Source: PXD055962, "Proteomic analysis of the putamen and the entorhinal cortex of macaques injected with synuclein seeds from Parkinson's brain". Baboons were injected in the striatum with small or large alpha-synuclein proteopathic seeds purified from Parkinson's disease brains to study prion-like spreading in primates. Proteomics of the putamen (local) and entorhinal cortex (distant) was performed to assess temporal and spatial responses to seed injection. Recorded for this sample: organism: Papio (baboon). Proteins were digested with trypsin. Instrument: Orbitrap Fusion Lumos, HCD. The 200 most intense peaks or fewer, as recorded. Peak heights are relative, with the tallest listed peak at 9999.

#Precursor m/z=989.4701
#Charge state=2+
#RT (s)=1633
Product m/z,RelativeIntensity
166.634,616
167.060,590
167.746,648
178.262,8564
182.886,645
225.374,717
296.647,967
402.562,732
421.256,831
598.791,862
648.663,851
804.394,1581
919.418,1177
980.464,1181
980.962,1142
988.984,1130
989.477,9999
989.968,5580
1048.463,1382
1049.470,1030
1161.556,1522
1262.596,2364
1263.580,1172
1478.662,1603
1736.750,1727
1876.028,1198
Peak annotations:
  804.394 y(8)
  919.418 y(9)
  980.464 prec-H2O^2
  980.962 prec-H2O^2 M+1
  1048.463 y(10)
  1049.470 y(10) M+1
  1161.556 y(11)
  1262.596 y(12)
  1478.662 y(14)
  1736.750 y(16)
Possible identities: {"KIEESETIEDSSNQAAAR": 0.90}
Formula: C79H132N24O35; Intensity explained: 30%; Backbone bonds with an ion: 7 of 17; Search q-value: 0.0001; From protein: Oxidation resistance protein 1 (OXR1, A0A096NYI7); Location: 643-660; Stretches of unproven order: K1-I2, S5-E6, S11-R18